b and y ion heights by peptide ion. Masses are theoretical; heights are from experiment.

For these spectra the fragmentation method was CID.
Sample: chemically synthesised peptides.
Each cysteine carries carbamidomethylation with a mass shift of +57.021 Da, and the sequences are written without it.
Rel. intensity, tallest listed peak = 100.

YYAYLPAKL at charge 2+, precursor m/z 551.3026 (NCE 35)
<pre>
970.503 [4] "b8"
938.535 [4] "y8"
842.408 [8] "b7"
775.471 [100] "y7"
771.371 [1] "b6"
704.434 [26] "y6"
674.318 [22] "b5"
561.234 [4] "b4"
541.371 [19] "y5"
469.771 [1] "y8^2"
428.287 [38] "y4"
398.171 [22] "b3"
388.239 [1] "y7^2"
352.721 [1] "y6^2"
331.234 [1] "y3"
327.134 [38] "b2"
271.189 [1] "y5^2"
260.197 [3] "y2"
</pre>

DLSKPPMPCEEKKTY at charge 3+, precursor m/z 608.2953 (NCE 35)
<pre>
1412.655 [1] "b12"
1379.633 [1] "y11"
1284.560 [1] "b11"
1282.581 [1] "y10"
1185.528 [1] "y9"
1155.517 [1] "b10"
1054.487 [6] "y8"
1026.475 [1] "b9"
957.435 [1] "y7"
866.444 [1] "b8"
854.426 [1] "y14^2"
821.402 [6] "b14^2"
797.884 [68] "y13^2"
770.879 [11] "b13^2"
769.391 [8] "b7"
754.368 [12] "y12^2"
690.320 [100] "y11^2"
668.361 [2] "y5"
641.794 [2] "y10^2"
638.351 [1] "b6"
593.268 [3] "y9^2"
541.298 [5] "b5"
539.319 [3] "y4"
527.747 [26] "y8^2"
479.221 [1] "y7^2"
444.245 [11] "b4"
433.726 [1] "b8^2"
411.224 [2] "y3"
399.206 [1] "y6^2"
385.199 [1] "b7^2"
334.684 [1] "y5^2"
319.679 [3] "b6^2"
316.150 [2] "b3"
283.129 [2] "y2"
271.153 [1] "b5^2"
270.163 [1] "y4^2"
229.118 [4] "b2"
206.116 [1] "y3^2"
182.081 [1] "y1"
</pre>

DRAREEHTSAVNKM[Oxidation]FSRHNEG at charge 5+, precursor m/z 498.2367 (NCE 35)
<pre>
1186.567 [1] "y20^2"
1121.516 [1] "y9"
1016.492 [1] "b17^2"
995.465 [1] "b8"
993.421 [1] "y8"
930.426 [1] "y16^2"
894.418 [1] "b7"
846.385 [7] "y7"
821.392 [1] "b14^2"
804.712 [1] "b20^3"
797.376 [2] "y14^2"
791.381 [1] "y20^3"
761.698 [1] "b19^3"
757.359 [2] "b6"
747.874 [14] "b13^2"
746.852 [21] "y13^2"
739.347 [3] "y19^3"
723.684 [1] "b18^3"
715.668 [3] "y18^3"
703.336 [42] "y12^2"
699.317 [5] "y6"
683.827 [9] "b12^2"
677.997 [4] "b17^3"
667.817 [27] "y11^2"
663.634 [5] "y17^3"
626.805 [19] "b11^2"
620.620 [7] "y16^3"
618.283 [49] "y10^2"
612.285 [6] "y5"
596.953 [9] "b15^3"
577.606 [100] "y15^3"
561.261 [20] "y9^2"
547.930 [10] "b14^3"
541.752 [14] "b9^2"
499.274 [3] "b4"
498.237 [2] "y13^3"
498.236 [2] "b8^2"
497.214 [1] "y8^2"
469.226 [52] "y12^3"
456.220 [19] "b12^3"
456.184 [19] "y4"
445.547 [19] "y11^3"
423.696 [5] "y7^2"
418.206 [9] "b11^3"
412.524 [5] "y10^3"
374.510 [4] "y9^3"
350.162 [16] "y6^2"
343.172 [2] "b3"
331.812 [4] "y8^3"
319.125 [4] "y3"
314.662 [5] "b5^2"
306.646 [1] "y5^2"
298.811 [8] "b7^3"
272.135 [1] "b2"
253.124 [1] "b6^3"
250.140 [2] "b4^2"
228.596 [1] "y4^2"
210.110 [1] "b5^3"
205.082 [1] "y2"
172.090 [1] "b3^2"
167.096 [1] "b4^3"
</pre>

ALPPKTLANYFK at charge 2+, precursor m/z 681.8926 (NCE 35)
<pre>
1216.672 [1] "b11"
1178.657 [2] "y10"
1081.604 [3] "y9"
1069.604 [1] "b10"
984.551 [1] "y8"
906.541 [1] "b9"
856.456 [1] "y7"
792.498 [1] "b8"
755.409 [1] "y6"
721.461 [1] "b7"
646.374 [1] "y11^2"
642.325 [1] "y5"
608.377 [1] "b6"
589.832 [100] "y10^2"
571.287 [1] "y4"
541.306 [1] "y9^2"
535.306 [1] "b10^2"
507.329 [1] "b5"
492.779 [1] "y8^2"
457.245 [1] "y3"
379.234 [1] "b4"
378.208 [1] "y6^2"
361.234 [1] "b7^2"
294.181 [1] "y2"
282.181 [1] "b3"
</pre>

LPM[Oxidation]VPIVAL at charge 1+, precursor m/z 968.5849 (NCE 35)
<pre>
855.501 [13] "y8"
837.490 [80] "b8"
766.453 [100] "b7"
758.448 [5] "y7"
667.385 [42] "b6"
611.413 [8] "y6"
554.301 [18] "b5"
512.344 [58] "y5"
457.248 [43] "b4"
415.292 [1] "y4"
358.180 [4] "b3"
302.207 [1] "y3"
</pre>

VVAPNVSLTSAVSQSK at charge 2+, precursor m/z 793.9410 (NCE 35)
<pre>
1487.806 [1] "y15"
1440.769 [1] "b15"
1388.738 [3] "y14"
1353.737 [2] "b14"
1317.701 [11] "y13"
1225.679 [2] "b13"
1220.648 [1] "y12"
1138.647 [4] "b12"
1106.605 [3] "y11"
1039.578 [5] "b11"
1007.537 [19] "y10"
968.541 [1] "b10"
920.505 [5] "y9"
881.509 [2] "b9"
807.421 [9] "y8"
780.461 [4] "b8"
744.407 [1] "y15^2"
706.373 [6] "y7"
694.873 [53] "y14^2"
667.377 [2] "b7"
659.354 [100] "y13^2"
619.341 [4] "y6"
610.828 [1] "y12^2"
580.345 [7] "b6"
548.304 [5] "y5"
504.272 [1] "y10^2"
481.277 [1] "b5"
449.235 [6] "y4"
404.214 [1] "y8^2"
367.234 [1] "b4"
362.203 [2] "y3"
270.181 [2] "b3"
234.145 [1] "y2"
</pre>

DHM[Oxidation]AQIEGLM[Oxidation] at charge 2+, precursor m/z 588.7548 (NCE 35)
<pre>
1061.475 [1] "y9"
1011.456 [100] "b9"
924.417 [11] "y8"
898.372 [16] "b8"
841.351 [65] "b7"
777.381 [5] "y7"
712.308 [81] "b6"
706.344 [11] "y6"
599.224 [27] "b5"
578.285 [45] "y5"
531.241 [83] "y9^2"
506.232 [42] "b9^2"
471.166 [13] "b4"
465.201 [52] "y4"
449.690 [9] "b8^2"
421.179 [5] "b7^2"
400.129 [7] "b3"
336.159 [38] "y3"
300.116 [5] "b5^2"
279.137 [10] "y2"
253.093 [12] "b2"
166.053 [8] "y1"
</pre>

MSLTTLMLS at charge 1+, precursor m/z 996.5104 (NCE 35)
<pre>
891.468 [100] "b8"
865.470 [2] "y8"
778.438 [23] "y7"
778.384 [23] "b7"
665.354 [2] "y6"
647.343 [6] "b6"
564.306 [1] "y5"
534.259 [1] "b5"
463.258 [3] "y4"
433.212 [1] "b4"
350.174 [1] "y3"
332.164 [2] "b3"
</pre>

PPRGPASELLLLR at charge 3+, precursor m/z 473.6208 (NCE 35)
<pre>
1131.652 [1] "b11"
1068.641 [1] "y10"
1018.568 [1] "b10"
914.567 [1] "y8"
905.484 [10] "b9"
843.530 [4] "y7"
792.400 [26] "b8"
756.498 [6] "y6"
663.357 [4] "b7"
661.401 [79] "y12^2"
627.455 [48] "y5"
622.872 [35] "b12^2"
612.875 [2] "y11^2"
576.325 [17] "b6"
566.330 [17] "b11^2"
534.824 [2] "y10^2"
514.371 [100] "y4"
509.788 [31] "b10^2"
505.288 [1] "b5"
457.787 [1] "y8^2"
453.246 [100] "b9^2"
422.269 [4] "y7^2"
401.287 [86] "y3"
396.704 [74] "b8^2"
378.753 [9] "y6^2"
351.214 [5] "b3"
332.182 [11] "b7^2"
314.231 [7] "y5^2"
288.666 [33] "b6^2"
288.203 [33] "y2"
257.689 [7] "y4^2"
253.148 [3] "b5^2"
204.621 [1] "b4^2"
201.147 [3] "y3^2"
195.113 [2] "b2"
176.111 [3] "b3^2"
175.119 [32] "y1"
</pre>

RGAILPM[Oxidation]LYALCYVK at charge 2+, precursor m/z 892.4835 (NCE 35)
<pre>
1637.854 [43] "b14"
1627.859 [5] "y14"
1570.837 [1] "y13"
1538.786 [43] "b13"
1499.800 [1] "y12"
1386.716 [7] "y11"
1375.723 [40] "b12"
1273.632 [38] "y10"
1215.692 [80] "b11"
1176.579 [1] "y9"
1102.608 [68] "b10"
1031.571 [44] "b9"
1029.544 [9] "y8"
916.460 [21] "y7"
868.507 [44] "b8"
819.431 [18] "b14^2"
769.897 [23] "b13^2"
755.423 [21] "b7"
753.396 [32] "y6"
750.404 [4] "y12^2"
693.862 [3] "y11^2"
688.365 [37] "b12^2"
682.359 [28] "y5"
637.320 [3] "y10^2"
608.388 [38] "b6"
608.350 [38] "b11^2"
569.275 [48] "y4"
551.807 [100] "b10^2"
516.289 [40] "b9^2"
515.276 [1] "y8^2"
511.335 [76] "b5"
458.733 [2] "y7^2"
434.757 [12] "b8^2"
409.245 [26] "y3"
398.251 [12] "b4"
378.215 [3] "b7^2"
285.167 [2] "b3"
</pre>

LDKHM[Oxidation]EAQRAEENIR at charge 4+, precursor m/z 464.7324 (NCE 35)
<pre>
1215.608 [1] "y10"
1086.565 [1] "y9"
1015.528 [1] "y8"
969.446 [1] "b8"
841.402 [1] "b14^2"
841.387 [1] "b7"
814.402 [1] "y13^2"
784.860 [2] "b13^2"
770.350 [1] "b6"
750.355 [6] "y12^2"
731.368 [1] "y6"
727.838 [1] "b12^2"
681.825 [6] "y11^2"
663.317 [1] "b11^2"
660.331 [1] "y5"
641.308 [1] "b5"
608.307 [11] "y10^2"
598.796 [1] "b10^2"
581.613 [100] "y14^3"
543.786 [63] "y9^2"
543.271 [1] "y13^3"
531.289 [2] "y4"
523.576 [1] "b13^3"
508.268 [4] "y8^2"
500.572 [24] "y12^3"
494.272 [2] "b4"
485.561 [1] "b12^3"
485.227 [1] "b8^2"
454.886 [7] "y11^3"
444.238 [15] "y7^2"
442.547 [1] "b11^3"
405.874 [1] "y10^3"
402.246 [1] "y3"
385.679 [1] "b6^2"
375.854 [1] "b9^3"
366.188 [1] "y6^2"
362.860 [1] "y9^3"
357.213 [1] "b3"
339.181 [1] "y8^3"
330.669 [1] "y5^2"
321.157 [1] "b5^2"
288.203 [1] "y2"
281.134 [1] "b7^3"
266.148 [1] "y4^2"
257.455 [1] "b6^3"
247.640 [1] "b4^2"
229.118 [3] "b2"
179.110 [1] "b3^2"
175.119 [1] "y1"
165.429 [1] "b4^3"
</pre>

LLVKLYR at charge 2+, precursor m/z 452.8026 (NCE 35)
<pre>
791.514 [4] "y6"
730.486 [5] "b6"
678.430 [100] "y5"
579.361 [67] "y4"
567.423 [6] "b5"
396.261 [39] "y6^2"
365.747 [1] "b6^2"
339.719 [64] "y5^2"
338.182 [13] "y2"
326.244 [7] "b3"
290.184 [4] "y4^2"
284.215 [1] "b5^2"
227.175 [40] "b2"
175.119 [11] "y1"
</pre>